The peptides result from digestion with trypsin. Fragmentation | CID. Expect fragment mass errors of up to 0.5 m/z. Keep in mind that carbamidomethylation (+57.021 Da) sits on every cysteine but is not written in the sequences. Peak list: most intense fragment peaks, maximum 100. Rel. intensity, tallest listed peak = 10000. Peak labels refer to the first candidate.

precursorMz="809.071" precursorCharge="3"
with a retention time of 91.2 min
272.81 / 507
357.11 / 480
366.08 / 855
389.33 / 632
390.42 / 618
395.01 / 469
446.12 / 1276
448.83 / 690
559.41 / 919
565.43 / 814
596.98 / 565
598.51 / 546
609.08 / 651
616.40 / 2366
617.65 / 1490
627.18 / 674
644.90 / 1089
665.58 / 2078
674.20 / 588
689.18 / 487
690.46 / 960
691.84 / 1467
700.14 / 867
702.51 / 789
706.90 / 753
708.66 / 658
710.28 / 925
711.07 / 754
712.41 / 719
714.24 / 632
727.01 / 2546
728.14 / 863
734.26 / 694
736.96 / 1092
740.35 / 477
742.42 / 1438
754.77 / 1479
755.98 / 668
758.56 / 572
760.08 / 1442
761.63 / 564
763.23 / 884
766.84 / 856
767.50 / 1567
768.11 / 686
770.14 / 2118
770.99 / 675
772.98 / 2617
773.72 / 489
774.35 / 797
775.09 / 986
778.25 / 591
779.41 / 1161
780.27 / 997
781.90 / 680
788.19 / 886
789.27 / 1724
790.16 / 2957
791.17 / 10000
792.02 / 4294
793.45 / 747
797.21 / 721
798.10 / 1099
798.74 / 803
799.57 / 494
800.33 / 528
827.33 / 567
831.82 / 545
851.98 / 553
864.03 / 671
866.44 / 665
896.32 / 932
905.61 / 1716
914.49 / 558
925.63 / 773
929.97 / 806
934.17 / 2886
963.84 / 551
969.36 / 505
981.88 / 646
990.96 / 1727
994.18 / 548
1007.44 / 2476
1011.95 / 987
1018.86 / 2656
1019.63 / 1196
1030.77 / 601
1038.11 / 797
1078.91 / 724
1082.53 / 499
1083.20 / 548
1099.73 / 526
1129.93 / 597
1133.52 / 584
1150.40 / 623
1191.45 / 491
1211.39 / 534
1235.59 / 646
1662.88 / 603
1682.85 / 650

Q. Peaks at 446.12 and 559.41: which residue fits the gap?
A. That is a gap of 113.29, so it matches leucine or isoleucine (L/I) (residue mass 113.08).

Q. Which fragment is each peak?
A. 389.33: y3 +TLR, 446.12: y4 +G, 559.41: y5 +I, 616.40: y6 +G, 763.23: y7 +F, 1007.44: y9 +DE, 770.14: y14^2, 994.18: y18^2, 1133.52: b10, 710.28: b13^2 +TLA, 767.50: b14^2 +D, 1662.88: b15 +E, 831.82: b15^2, 905.61: b16^2 +F, 934.17: b17^2 +G, 990.96: b18^2 +I, 1018.86: b19^2 +G, 665.58: b12-H2O^2, 896.32: b16-H2O^2

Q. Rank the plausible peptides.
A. VPNQTYLAMDTLADEFGIGTLR
Est. probability: 0.99

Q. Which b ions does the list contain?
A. b10, b13, b14, b15, b16, b17, b18 and b19.

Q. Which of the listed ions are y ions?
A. y3, y4, y5, y6, y7, y9, y14 and y18.

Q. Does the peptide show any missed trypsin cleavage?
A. Count: 0.

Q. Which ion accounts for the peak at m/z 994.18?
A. Peak m/z 994.18 -> y18^2: the last 18 residues (TYLAMDTLADEFGIGTLR), charge 2+.